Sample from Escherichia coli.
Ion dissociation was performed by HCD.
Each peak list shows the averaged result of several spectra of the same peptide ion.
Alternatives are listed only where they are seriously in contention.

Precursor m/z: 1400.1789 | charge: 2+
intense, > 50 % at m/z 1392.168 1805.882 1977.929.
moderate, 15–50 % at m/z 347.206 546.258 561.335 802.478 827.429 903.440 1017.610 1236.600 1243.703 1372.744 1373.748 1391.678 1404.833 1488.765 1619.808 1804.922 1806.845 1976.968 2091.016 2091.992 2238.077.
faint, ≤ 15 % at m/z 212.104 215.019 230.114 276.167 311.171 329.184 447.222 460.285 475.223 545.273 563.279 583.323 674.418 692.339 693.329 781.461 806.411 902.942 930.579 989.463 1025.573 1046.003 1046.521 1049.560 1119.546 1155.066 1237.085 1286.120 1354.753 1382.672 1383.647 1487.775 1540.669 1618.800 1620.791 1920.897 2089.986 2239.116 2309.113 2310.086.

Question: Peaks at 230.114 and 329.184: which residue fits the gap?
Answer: gap=99.070; residue=valine (V); residue mass=99.068

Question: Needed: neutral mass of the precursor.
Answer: 2798.343 Da, calculated as (m/z − 1.00728) × 2.

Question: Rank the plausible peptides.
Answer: QTVYAFLGDGEMDEPESKGAITIATR
Assignment confidence: 99%

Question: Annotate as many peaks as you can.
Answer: b(2)-H2O at 212.104 | b(2) at 230.114 | y(2) at 276.167 | b(3)-H2O at 311.171 | b(3) at 329.184 | y(3) at 347.206 | y(4) at 460.285 | b(4)-NH3 at 475.223 | b(5)-H2O at 545.273 | b(5)-NH3 at 546.258 | y(5) at 561.335 | b(5) at 563.279 | y(6) at 674.418 | b(6)-H2O at 692.339 | b(6)-NH3 at 693.329 | y(8) at 802.478 | b(7)-NH3 at 806.411 | y(17)++ at 902.942 | y(9) at 930.579 | y(10) at 1017.610 | y(12) at 1243.703 | y(13)-H2O at 1354.753 | y(13) at 1372.744 | y(13) M+1 at 1373.748 | parent-NH3++ at 1391.678 | parent-NH3++ M+1 at 1392.168 | y(14) at 1487.775 | y(14) M+1 at 1488.765 | y(15) at 1618.800 | y(15) M+1 at 1619.808 | y(15) M+2 at 1620.791 | y(19) at 1976.968 | y(20) at 2089.986

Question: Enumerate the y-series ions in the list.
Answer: y2, y3, y4, y5, y6, y8, y9, y10, y12, y13, y14, y15, y17, y19 and y20.

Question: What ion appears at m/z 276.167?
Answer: At m/z 276.167 the ion is y(2), which denotes the last 2 residues (TR), charge 1+.

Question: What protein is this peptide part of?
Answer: Pyruvate dehydrogenase E1 component (aceE, P0AFG8), residues 223 to 248.

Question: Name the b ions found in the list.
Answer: b2, b3 and b5.